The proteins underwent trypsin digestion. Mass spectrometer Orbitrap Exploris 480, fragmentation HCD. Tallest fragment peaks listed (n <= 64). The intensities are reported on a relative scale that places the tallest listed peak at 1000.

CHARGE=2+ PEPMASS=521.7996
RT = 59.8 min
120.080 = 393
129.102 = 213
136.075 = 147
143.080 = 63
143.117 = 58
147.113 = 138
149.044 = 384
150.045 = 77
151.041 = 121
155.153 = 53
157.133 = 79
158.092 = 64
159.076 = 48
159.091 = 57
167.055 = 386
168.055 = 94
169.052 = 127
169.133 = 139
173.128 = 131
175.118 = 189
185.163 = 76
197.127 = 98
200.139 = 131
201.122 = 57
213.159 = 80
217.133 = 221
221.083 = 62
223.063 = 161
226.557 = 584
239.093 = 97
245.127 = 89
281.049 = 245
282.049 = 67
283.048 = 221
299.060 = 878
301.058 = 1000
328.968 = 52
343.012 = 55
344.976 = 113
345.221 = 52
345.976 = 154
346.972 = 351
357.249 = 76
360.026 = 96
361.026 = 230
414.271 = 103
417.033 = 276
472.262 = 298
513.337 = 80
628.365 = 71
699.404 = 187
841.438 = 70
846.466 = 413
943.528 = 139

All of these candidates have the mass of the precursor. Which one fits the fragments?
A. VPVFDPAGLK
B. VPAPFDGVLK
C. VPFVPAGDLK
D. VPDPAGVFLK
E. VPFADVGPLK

Final answer: E, VPFADVGPLK. b and y ions matched in the spectrum: 5 for A, 5 for B, 6 for C, 5 for D and 10 for E.

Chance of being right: 0.99
Interpreted peaks:
147.113: y1+
357.249: y3+
414.271: y4+
513.337: y5+
628.365: y6+
699.404: y7+
846.466: y8+
943.528: y9+
472.262: y9++
197.127: b2+
129.102: y1-H2O+
169.133: a2+
120.080: imm F